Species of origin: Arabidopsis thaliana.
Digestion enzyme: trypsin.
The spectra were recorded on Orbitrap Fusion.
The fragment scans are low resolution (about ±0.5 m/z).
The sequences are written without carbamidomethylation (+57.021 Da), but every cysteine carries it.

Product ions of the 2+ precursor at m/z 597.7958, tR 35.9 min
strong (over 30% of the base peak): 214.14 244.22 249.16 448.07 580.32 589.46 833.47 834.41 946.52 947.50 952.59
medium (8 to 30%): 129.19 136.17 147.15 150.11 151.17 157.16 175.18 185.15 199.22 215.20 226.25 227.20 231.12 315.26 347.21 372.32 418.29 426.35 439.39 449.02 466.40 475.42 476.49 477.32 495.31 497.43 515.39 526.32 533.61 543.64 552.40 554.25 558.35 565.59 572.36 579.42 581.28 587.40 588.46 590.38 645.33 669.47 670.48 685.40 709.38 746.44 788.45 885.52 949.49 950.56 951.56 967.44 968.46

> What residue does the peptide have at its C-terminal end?
Lysine, symbol K.

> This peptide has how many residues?
11 residues long.

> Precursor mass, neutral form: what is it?
With 1.00728 as the proton mass, (m/z − 1.00728) × 2 = 1193.577 Da.

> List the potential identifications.
* TM[+15.9949]ISTSWGAPK (confident, 99%)

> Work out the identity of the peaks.
129.19 (y(1)-H2O); 147.15 (y(1)); 231.12 (b(2)-H2O); 244.22 (y(2)); 249.16 (b(2)); 315.26 (y(3)); 372.32 (y(4)); 558.35 (y(5)); 645.33 (y(6)); 746.44 (y(7)); 833.47 (y(8)); 834.41 (y(8) 13C); 946.52 (y(9)); 947.50 (y(9) 13C)